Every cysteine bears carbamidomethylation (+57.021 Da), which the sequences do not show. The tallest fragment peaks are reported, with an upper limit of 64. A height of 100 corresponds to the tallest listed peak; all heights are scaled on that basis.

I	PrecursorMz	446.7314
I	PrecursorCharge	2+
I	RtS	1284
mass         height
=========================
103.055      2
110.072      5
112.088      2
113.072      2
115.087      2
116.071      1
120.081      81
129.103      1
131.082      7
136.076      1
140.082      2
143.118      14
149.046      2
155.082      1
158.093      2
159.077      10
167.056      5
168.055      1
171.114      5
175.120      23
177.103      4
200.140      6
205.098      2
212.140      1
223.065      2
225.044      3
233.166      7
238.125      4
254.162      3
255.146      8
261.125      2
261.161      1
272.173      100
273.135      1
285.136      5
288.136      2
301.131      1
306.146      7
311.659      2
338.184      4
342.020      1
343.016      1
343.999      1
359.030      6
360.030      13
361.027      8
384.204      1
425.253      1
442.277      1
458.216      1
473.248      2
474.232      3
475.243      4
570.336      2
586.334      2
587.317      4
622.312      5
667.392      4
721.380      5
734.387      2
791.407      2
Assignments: 272.173 y_2, 120.081 immonium F, 175.120 y_1, 159.077 b_2, 255.146 y_2-NH3, 233.166 internal-FL-CO, 131.082 a_2, 306.146 b_3, 177.103 internal-GF-CO, 587.317 y_5, 474.232 y_4, 254.162 y_2-H2O, 158.093 y_1-NH3, 734.387 y_6, 112.088 immonium R-NH3, 205.098 internal-GF, 791.407 y_7, 288.136 b_3-H2O, 261.161 internal-FL
Top candidate: TGFLSN[+0.9840]PR [99%]
Modifications: deamidation on N6 | Precursor error: +3.6 ppm | Share of listed intensity explained: 67% | Backbone bonds with an ion: 6 of 7 | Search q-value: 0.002 | Protein match: Cartilage intermediate layer protein 1 (CILP, O75339) | Residues: 784-791 | Measured neutral mass: 891.448 Da | Stretches of unproven order: S5-N6

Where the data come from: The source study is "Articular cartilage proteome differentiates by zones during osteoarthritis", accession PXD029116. The sample analysed here came from Homo sapiens. Experimental condition: material: articular cartilage; extract: deep zone. Proteins were digested with trypsin. Measurements were performed with Q Exactive as the instrument.